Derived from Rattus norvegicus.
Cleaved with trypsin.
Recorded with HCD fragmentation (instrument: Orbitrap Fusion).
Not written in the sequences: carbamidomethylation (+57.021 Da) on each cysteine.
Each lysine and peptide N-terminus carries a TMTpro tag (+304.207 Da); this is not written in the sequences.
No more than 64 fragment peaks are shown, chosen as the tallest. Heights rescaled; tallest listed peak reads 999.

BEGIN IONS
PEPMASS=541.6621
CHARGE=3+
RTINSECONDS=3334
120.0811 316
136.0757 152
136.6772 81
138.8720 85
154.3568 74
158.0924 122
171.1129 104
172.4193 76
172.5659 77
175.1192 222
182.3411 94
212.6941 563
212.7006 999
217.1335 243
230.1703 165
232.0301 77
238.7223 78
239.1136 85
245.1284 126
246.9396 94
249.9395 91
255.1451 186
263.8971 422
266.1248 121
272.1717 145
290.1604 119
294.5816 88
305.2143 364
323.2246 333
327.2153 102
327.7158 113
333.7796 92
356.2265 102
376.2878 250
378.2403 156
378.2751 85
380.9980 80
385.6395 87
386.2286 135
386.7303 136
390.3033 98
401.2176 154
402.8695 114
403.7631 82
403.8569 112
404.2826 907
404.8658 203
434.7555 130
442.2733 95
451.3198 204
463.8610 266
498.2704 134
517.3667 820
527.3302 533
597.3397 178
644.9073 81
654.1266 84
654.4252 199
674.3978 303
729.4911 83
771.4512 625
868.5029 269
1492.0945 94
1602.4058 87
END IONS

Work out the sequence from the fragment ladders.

The precursor is at m/z 541.6621, its charge is 3+, and its neutral mass is 1621.964 Da.

y series, reading in from the C-terminus, initial value water plus a proton (19.018):
y1 175.1192: +156.1014 = R
y2 272.1717: +97.0525 = P
y(n) 527.3302: +255.1585 = a gap that may be R + V (this step gives no order)
y(n) 674.3978: +147.0676 = F
y(n) 771.4512: +97.0534 = P
y(n) 868.5029: +97.0517 = P
Step from the last y ion to MH+: 754.47 = a gap that this step does not resolve

b series, read from the N-terminus, starting from a proton (1.007):
b1 404.2826: +403.2753 = V with the terminal +304.21
b2 517.3667: +113.0841 = L/I
b3 654.4252: +137.0585 = H

The complement of y 868.5029 lies 101.05 from b 654.4252: T

Reading, N- to C-terminus: VLHTPPF(255.1585 Da)PR (unresolved stretches are given as masses). L stands for leucine or isoleucine, which have the same mass.

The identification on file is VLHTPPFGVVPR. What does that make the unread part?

The gap of 255.1585 is GVV, calculated 255.158.
Peptide mass: 1621.963 Da (calculated).

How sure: 99%
Peak annotations:
120.08 Imm-F
158.09 y1-NH3
175.12 y1
217.13 internal-PF-CO
239.11 internal-HT
245.13 internal-PF
255.15 y2-NH3
272.17 y2
305.21 intact tag
327.72 b3^2
376.29 a1
378.24 b4^2
386.23 y7^2
386.73 y7^2 M+1
401.22 internal-PFGV
404.28 b1
434.76 y8^2
498.27 internal-PPFGV
517.37 b2
527.33 y5
597.34 internal-PPFGVV
654.43 b3
674.40 y6
771.45 y7
868.50 y8